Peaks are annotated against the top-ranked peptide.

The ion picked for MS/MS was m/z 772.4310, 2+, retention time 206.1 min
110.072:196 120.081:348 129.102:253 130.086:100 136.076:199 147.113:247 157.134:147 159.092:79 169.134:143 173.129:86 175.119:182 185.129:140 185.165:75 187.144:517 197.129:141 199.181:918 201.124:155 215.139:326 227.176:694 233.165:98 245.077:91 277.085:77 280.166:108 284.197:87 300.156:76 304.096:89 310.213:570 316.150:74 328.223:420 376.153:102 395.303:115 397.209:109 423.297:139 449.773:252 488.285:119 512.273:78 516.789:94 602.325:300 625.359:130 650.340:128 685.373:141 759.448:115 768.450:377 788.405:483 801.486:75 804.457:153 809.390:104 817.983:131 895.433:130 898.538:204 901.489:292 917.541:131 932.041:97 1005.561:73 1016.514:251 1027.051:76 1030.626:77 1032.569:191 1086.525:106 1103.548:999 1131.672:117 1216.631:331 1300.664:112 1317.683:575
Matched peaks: 129.102 y1-18, 130.086 y1-17, 147.113 y1, 159.092 immonium W, 173.129 internal IS-28, 187.144 internal LT-28, 197.129 internal LT-18, 199.181 a2, 201.124 internal IS, 215.139 internal LT, 227.176 b2, 310.213 b3-18, 316.150 internal ISD, 328.223 b3, 423.297 b4-18, 488.285 y4, 602.325 y5, 625.359 b6-18, 650.340 y11-18(2+), 788.405 y6, 901.489 y7, 1016.514 y8, 1086.525 y9-17, 1103.548 y9, 1216.631 y10, 1300.664 y11-17, 1317.683 y11
Best hit: ILTISDLWNNNLK 0.99
Modified residues: none
Calculated monoisotopic mass: 1542.8406 Da
Explained intensity: 63%
Bond coverage: 9 of 12
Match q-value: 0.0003
Protein match: Eukaryotic translation initiation factor 4G1, isoform B (eIF4G1, A8DZ29)
Position in protein: 1675-1687
Protein's organism: Drosophila melanogaster

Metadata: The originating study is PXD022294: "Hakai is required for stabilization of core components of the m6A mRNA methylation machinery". Sampled organism(s): Drosophila melanogaster. Experimental condition: strain: S2R+; material: cells; genotype: control knockdown (lacZ dsRNA). The peptides come from proteins digested with trypsin. MS instrument: Q Exactive Plus | fragmentation: HCD.